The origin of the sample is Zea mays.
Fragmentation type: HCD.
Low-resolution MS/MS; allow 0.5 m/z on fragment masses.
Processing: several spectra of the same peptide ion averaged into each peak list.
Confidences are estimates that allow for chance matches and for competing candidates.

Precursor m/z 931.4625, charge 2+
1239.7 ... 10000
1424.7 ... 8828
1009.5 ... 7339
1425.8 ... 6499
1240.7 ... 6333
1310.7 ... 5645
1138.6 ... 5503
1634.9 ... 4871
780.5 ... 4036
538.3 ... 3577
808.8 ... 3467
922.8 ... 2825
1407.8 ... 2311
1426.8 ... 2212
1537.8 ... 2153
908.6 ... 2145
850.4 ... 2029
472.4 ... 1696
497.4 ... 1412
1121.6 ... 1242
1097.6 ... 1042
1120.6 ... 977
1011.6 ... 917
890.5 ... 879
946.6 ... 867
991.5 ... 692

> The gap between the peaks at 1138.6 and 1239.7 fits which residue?
The two peaks differ by 101.1; this matches threonine (T), residue mass 101.0.

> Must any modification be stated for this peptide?
No reportable modification.

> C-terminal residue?
K = lysine.

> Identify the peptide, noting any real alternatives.
NLPLNATETQLEDEFK (confidence 99%)

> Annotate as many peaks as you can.
1239.7	y10
1424.7	y12
1009.5	y8
1425.8	y12 iso1
1240.7	y10 iso1
1310.7	y11
1138.6	y9
1634.9	y14
780.5	y6
538.3	y4
922.8	precursor-18(2+)
1407.8	y12-17
1537.8	y13
908.6	y7
1121.6	y9-17
1120.6	y9-18
890.5	y7-18
991.5	y8-18

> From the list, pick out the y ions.
y4, y6, y7, y8, y9, y10, y11, y12, y13 and y14.

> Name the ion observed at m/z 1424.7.
Identity of m/z 1424.7: y12 - the last 12 residues (NATETQLEDEFK), charge 1+.